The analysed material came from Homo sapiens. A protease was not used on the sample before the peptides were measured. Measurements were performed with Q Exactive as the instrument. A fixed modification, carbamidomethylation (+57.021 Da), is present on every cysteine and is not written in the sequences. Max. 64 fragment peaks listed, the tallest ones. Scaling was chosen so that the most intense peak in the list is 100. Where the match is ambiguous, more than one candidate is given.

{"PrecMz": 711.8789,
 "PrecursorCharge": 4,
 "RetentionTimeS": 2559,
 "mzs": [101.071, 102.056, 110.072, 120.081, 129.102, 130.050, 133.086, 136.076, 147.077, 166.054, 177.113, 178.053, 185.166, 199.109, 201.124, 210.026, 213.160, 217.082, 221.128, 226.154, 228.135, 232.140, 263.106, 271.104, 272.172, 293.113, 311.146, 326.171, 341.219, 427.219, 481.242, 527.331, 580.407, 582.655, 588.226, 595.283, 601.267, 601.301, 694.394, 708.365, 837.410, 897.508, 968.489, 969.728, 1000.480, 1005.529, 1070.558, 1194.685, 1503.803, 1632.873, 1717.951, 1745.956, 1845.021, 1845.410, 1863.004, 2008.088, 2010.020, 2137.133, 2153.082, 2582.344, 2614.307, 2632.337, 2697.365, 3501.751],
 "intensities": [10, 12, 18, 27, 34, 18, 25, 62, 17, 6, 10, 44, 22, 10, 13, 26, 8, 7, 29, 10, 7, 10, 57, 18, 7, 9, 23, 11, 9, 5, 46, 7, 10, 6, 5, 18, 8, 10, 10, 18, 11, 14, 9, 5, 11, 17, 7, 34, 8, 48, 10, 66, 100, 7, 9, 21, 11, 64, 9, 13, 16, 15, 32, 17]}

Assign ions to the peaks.
mz,ion
101.071,Q immonium
102.056,E immonium
110.072,H immonium
136.076,Y immonium
185.166,a2
213.160,b2
228.135,internal LN
271.104,y2
293.113,internal YE
326.171,internal PLD
341.219,b3
481.242,y4
582.655,b15+++
595.283,y5
708.365,y6
837.410,y7
897.508,b8
1000.480,y8
1632.873,b14
1717.951,a15
1745.956,b15
1845.021,b16
2008.088,b17
2137.133,b18
2614.307,y22-H2O
2632.337,y22

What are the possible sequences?
VLQIEKEGAIHREELVYELNPLDH
Reliability: 0.99

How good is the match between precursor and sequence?
Theory gives m/z 711.8777; the error is then +1.7 ppm.

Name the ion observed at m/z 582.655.
m/z: 582.655 | Ion: b15+++ | Description: the first 15 residues (VLQIEKEGAIHREEL), charge 3+

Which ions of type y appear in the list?
y2, y4, y5, y6, y7, y8 and y22.